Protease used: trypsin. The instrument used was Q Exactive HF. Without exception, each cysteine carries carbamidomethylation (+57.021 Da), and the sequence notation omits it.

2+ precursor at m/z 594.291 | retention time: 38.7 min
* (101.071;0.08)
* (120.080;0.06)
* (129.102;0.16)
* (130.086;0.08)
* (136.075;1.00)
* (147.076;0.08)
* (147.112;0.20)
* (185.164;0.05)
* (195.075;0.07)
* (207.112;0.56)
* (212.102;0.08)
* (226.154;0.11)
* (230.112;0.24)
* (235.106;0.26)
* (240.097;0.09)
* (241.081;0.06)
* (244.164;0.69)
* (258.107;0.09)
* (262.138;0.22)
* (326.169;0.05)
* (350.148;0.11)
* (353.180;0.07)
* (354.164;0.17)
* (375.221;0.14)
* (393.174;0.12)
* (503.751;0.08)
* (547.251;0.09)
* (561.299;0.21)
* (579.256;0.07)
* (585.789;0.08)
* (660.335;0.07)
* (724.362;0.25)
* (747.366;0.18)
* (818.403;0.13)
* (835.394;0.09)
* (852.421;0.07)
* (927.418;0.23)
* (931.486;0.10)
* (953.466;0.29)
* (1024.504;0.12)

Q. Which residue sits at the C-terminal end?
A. K (lysine).

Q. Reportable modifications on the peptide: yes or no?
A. Modifications to report: none.

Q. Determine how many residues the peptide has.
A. Residue count: 9.

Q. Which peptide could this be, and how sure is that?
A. YATQYWIDK
Chance of being right: 99%

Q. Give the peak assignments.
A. {"y1": 147.112, "y2": 262.138, "y3": 375.221, "y4": 561.299, "y5": 724.362, "y6": 852.421, "y7": 953.466, "y8": 1024.504, "b2": 235.106, "y1-H2O": 129.102, "y1-NH3": 130.086, "y6-NH3": 835.394, "y8-H2O^2+": 503.751, "a2": 207.112, "int TQ-H2O": 212.102, "int TQ": 230.112, "int YW": 350.148, "int TQY": 393.174, "int TQYW": 579.256, "Q immonium": 101.071, "Y immonium": 136.075}

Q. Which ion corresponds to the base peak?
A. m/z 136.075 is assigned as Y immonium, that is, the immonium ion of tyrosine.